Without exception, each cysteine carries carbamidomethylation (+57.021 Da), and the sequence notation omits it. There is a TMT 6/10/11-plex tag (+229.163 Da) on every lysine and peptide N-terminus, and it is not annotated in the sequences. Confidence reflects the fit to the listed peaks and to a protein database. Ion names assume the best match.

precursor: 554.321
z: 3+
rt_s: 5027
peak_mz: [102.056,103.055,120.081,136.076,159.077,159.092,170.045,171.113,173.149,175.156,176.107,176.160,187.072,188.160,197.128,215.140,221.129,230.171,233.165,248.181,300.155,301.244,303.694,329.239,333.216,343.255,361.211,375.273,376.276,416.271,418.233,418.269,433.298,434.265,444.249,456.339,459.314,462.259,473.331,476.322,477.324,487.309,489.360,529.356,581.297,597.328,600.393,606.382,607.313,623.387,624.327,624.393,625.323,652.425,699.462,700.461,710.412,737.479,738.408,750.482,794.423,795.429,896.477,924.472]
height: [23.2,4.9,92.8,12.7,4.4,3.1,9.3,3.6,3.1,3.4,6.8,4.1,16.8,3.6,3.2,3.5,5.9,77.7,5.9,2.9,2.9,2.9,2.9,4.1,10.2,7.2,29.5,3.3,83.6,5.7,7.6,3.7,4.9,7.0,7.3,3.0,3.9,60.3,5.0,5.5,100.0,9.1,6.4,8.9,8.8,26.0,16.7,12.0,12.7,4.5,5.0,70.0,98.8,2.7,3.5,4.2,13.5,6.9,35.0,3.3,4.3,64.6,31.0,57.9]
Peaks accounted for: [(376.276, "y1"), (477.324, "y2"), (624.393, "y3"), (737.479, "y4"), (361.211, "b1"), (462.259, "b2"), (625.323, "b3"), (738.408, "b4"), (795.429, "b5"), (924.472, "b6"), (459.314, "y2-H2O"), (606.382, "y3-H2O"), (303.694, "y3-H2O^2+"), (444.249, "b2-H2O"), (607.313, "b3-H2O"), (333.216, "a1"), (434.265, "a2"), (597.328, "a3"), (710.412, "a4"), (896.477, "a6"), (159.077, "internal-GE-CO"), (171.113, "internal-IG"), (187.072, "internal-GE"), (300.155, "internal-IGE"), (102.056, "imm. E"), (120.081, "imm. F"), (136.076, "imm. Y"), (230.171, "whole tag")]
Shortlist:
1. MTYIGEIFTK	secure, 99%
Mods: only the fixed ones
Formula: C72[13C]8H127N13[15N]2O20S
Monoisotopic mass: 1659.9312 Da
Explained intensity: 84%
Precursor neutral mass: 1659.941 Da
Residues whose order the peaks leave open: none

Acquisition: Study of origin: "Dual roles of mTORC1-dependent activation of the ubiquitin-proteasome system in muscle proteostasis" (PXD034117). The specimen is from Mus musculus. Conditions of this sample: material: skeletal muscle. Protein cleavage by trypsin. Recorded on Q Exactive HF.